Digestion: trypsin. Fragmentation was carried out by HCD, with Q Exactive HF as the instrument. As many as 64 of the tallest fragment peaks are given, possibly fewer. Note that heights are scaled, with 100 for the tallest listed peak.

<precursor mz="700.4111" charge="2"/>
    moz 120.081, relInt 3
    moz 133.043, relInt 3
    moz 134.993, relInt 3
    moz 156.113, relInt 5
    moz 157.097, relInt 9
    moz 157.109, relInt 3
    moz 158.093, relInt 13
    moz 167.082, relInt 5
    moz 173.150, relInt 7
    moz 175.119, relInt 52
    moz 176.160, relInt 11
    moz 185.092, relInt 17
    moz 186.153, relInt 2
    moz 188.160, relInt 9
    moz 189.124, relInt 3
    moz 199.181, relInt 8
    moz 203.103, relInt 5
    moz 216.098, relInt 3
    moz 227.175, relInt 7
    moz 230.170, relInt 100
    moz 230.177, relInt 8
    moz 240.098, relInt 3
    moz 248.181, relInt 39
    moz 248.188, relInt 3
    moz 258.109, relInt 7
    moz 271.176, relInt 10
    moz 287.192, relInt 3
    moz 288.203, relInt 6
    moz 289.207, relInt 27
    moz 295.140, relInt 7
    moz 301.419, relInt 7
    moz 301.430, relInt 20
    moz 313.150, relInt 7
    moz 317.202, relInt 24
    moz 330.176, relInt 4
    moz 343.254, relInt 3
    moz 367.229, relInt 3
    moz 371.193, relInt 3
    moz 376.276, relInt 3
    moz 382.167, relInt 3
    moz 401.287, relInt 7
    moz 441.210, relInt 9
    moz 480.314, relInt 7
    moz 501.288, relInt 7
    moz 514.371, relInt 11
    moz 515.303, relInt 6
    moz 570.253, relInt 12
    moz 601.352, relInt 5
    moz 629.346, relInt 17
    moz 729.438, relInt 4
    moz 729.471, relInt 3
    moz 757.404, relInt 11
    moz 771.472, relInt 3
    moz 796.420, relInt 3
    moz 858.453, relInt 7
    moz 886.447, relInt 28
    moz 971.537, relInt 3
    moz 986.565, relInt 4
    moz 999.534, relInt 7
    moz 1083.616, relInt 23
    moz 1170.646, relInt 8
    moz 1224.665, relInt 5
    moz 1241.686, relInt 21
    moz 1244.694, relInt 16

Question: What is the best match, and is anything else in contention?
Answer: {"(tmt)-SPSQQEILLR": 0.99}

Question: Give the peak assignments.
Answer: 230.170 cleaved tag, 175.119 y1, 886.447 b6, 289.207 a1, 317.202 b1, 1083.616 y9, 629.346 b4, 158.093 y1-NH3, 570.253 int(PSQQE), 514.371 y4, 757.404 b5, 271.176 y2-NH3, 441.210 int(PSQQ), 501.288 b3, 401.287 y3, 295.140 int(PSQ-H2O), 858.453 a6, 313.150 int(PSQ), 999.534 b7, 288.203 y2, 601.352 a4, 986.565 y8, 157.109 y1-H2O, 971.537 a7, 371.193 int(QEI), 771.472 y6

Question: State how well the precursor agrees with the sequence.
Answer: Compared with the calculated m/z (700.4090), the error amounts to +3.1 ppm.

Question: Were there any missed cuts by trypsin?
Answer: None were missed.

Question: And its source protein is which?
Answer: Diacylglycerol lipase-alpha (Dagla, Q6WQJ1), residues 954 to 963.

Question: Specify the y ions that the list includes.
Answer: y1, y2, y3, y4, y6, y8 and y9.